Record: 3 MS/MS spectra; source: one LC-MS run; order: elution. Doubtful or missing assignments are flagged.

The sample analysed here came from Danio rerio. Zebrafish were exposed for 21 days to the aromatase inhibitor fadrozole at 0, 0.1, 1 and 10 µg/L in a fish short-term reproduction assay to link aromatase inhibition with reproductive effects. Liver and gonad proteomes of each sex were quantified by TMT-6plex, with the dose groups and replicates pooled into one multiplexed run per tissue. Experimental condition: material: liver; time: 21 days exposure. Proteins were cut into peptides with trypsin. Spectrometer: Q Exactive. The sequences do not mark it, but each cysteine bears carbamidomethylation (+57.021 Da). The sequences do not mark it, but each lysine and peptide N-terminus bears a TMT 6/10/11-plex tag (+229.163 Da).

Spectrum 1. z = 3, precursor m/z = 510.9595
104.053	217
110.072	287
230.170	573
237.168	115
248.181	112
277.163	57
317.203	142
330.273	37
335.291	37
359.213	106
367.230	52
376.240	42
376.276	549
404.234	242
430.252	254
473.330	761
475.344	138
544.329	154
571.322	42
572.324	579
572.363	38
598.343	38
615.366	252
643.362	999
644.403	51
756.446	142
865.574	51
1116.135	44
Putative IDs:
#1 SSPAAIMGNPK 0.99
Annotation: b5 (643.362), y2 (473.330), b4 (572.324), tag ion (230.170), y1 (376.276), a5 (615.366), b2 (404.234), imm M (104.053), a4 (544.329), b1 (317.203), b6 (756.446), y2++ (237.168), a2 (376.240)

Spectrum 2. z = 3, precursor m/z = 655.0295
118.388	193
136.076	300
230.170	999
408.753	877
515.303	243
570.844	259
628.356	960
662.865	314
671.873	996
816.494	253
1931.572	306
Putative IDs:
#1 NKDPLNDSVVQLY 0.80
Annotation: tag ion (230.170), b8++ (671.873), b7++ (628.356), b3++ (408.753), b8-H2O++ (662.865), imm Y (136.076), b6++ (570.844), b3 (816.494)

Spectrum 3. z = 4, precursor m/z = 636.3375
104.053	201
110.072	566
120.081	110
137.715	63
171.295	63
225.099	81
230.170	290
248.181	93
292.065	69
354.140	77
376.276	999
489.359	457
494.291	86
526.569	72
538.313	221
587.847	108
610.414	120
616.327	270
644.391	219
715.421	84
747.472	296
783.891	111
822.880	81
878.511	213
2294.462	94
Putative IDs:
#1 PIIGHMHSEMFGIMNEIK 0.90
Annotation: y1 (376.276), imm H (110.072), y2 (489.359), b5 (747.472), tag ion (230.170), b9++ (616.327), b6 (878.511), imm M (104.053), b4 (610.414), b12++ (783.891), imm F (120.081), y4-NH3 (715.421), internal-HS (225.099), internal-HSE (354.140)